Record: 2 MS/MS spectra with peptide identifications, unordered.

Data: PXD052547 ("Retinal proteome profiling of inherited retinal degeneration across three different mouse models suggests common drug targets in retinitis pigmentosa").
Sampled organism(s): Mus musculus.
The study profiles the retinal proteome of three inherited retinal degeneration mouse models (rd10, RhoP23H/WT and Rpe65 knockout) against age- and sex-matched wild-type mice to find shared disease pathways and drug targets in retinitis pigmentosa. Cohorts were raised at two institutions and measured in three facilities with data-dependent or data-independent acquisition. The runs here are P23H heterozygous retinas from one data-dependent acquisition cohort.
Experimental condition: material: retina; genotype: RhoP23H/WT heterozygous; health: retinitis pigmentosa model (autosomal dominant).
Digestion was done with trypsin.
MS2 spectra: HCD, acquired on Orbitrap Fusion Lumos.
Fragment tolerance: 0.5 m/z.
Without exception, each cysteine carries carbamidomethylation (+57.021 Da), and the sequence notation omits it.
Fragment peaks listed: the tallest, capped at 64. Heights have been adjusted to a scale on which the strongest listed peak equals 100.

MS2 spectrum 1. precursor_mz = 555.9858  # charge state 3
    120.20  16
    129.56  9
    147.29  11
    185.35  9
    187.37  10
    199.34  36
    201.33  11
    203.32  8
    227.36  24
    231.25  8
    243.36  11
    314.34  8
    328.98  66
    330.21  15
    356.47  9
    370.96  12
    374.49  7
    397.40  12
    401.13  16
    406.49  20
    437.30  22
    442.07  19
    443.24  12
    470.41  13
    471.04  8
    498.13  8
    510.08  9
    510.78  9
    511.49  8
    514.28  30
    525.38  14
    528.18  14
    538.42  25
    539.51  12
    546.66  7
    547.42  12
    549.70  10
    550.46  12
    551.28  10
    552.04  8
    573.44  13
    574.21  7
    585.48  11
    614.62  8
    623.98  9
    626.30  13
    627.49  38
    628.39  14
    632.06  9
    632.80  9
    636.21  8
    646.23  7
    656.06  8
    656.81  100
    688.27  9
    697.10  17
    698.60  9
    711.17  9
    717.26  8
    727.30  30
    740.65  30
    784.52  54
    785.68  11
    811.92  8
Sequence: IIAEEAIAAGAPVEALK
Estimated probability: 0.99
Precursor error: +0.4 ppm
Matched intensity: 52%
Protein match: Guanylate cyclase soluble subunit alpha-1 (Gucy1a1, Q9ERL9)
Measured neutral mass: 1664.936 Da
Assignments:
    120.20  16 ?
    129.56  9 ?
    147.29  11 y(1)
    185.35  9 ?
    187.37  10 ?
    199.34  36 a(2)
    201.33  11 ?
    203.32  8 ?
    227.36  24 b(2)
    231.25  8 ?
    243.36  11 y(2)-NH3
    314.34  8 ?
    328.98  66 y(6)++
    330.21  15 ?
    356.47  9 ?
    370.96  12 ?
    374.49  7 ?
    397.40  12 ?
    401.13  16 ?
    406.49  20 b(8)++
    437.30  22 ?
    442.07  19 b(9)++
    443.24  12 ?
    470.41  13 b(10)++
    471.04  8 ?
    498.13  8 ?
    510.08  9 ?
    510.78  9 ?
    511.49  8 y(11)-H2O++
    514.28  30 ?
    525.38  14 ?
    528.18  14 ?
    538.42  25 b(5)-H2O
    539.51  12 b(5)-H2O M+1
    546.66  7 ?
    547.42  12 ?
    549.70  10 ?
    550.46  12 p-H2O+++
    551.28  10 ?
    552.04  8 ?
    573.44  13 ?
    574.21  7 ?
    585.48  11 ?
    614.62  8 ?
    623.98  9 ?
    626.30  13 ?
    627.49  38 b(6)
    628.39  14 b(6) M+1
    632.06  9 ?
    632.80  9 ?
    636.21  8 ?
    646.23  7 ?
    656.06  8 ?
    656.81  100 y(6)
    688.27  9 ?
    697.10  17 ?
    698.60  9 ?
    711.17  9 ?
    717.26  8 ?
    727.30  30 y(7)
    740.65  30 b(7)
    784.52  54 y(8)
    785.68  11 y(8) M+1
    811.92  8 ?

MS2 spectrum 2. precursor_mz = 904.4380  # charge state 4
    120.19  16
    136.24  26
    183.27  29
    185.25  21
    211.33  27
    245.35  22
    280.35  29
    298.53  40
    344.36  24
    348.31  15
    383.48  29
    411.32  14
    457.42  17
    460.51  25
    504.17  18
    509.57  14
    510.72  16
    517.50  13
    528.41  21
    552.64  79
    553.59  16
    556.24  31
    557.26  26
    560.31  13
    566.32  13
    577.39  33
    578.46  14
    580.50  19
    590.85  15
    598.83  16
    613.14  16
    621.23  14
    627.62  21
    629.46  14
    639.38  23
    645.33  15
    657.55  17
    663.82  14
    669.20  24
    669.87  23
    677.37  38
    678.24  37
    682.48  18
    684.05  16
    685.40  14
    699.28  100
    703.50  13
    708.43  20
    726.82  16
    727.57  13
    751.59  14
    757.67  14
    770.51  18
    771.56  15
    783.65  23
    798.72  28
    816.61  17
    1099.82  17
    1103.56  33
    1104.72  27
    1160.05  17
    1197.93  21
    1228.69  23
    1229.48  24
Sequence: IGYNPATVPFVPISGWHGDNM[Oxidation]LEPSPNMPWFK
Estimated probability: 0.90
Precursor error: +1.8 ppm
Matched intensity: 29%
Protein match: Elongation factor 1-alpha 2 (Eef1a2, P62631)
Measured neutral mass: 3613.723 Da
Assignments:
    120.19  16 imm F
    136.24  26 imm Y
    183.27  29 ?
    185.25  21 ?
    211.33  27 ?
    245.35  22 ?
    280.35  29 ?
    298.53  40 ?
    344.36  24 ?
    348.31  15 ?
    383.48  29 ?
    411.32  14 ?
    457.42  17 ?
    460.51  25 y(7)++
    504.17  18 ?
    509.57  14 ?
    510.72  16 ?
    517.50  13 ?
    528.41  21 ?
    552.64  79 y(9)++
    553.59  16 ?
    556.24  31 ?
    557.26  26 ?
    560.31  13 y(4)-NH3
    566.32  13 ?
    577.39  33 y(4)
    578.46  14 y(4) M+1
    580.50  19 ?
    590.85  15 ?
    598.83  16 ?
    613.14  16 ?
    621.23  14 ?
    627.62  21 ?
    629.46  14 ?
    639.38  23 ?
    645.33  15 ?
    657.55  17 ?
    663.82  14 ?
    669.20  24 ?
    669.87  23 ?
    677.37  38 ?
    678.24  37 ?
    682.48  18 ?
    684.05  16 ?
    685.40  14 ?
    699.28  100 b(7)-H2O
    703.50  13 ?
    708.43  20 y(5)
    726.82  16 ?
    727.57  13 ?
    751.59  14 ?
    757.67  14 ?
    770.51  18 ?
    771.56  15 ?
    783.65  23 ?
    798.72  28 ?
    816.61  17 b(8)
    1099.82  17 ?
    1103.56  33 y(9)
    1104.72  27 y(9) M+1
    1160.05  17 ?
    1197.93  21 ?
    1228.69  23 y(21)++ or a(12)
    1229.48  24 ?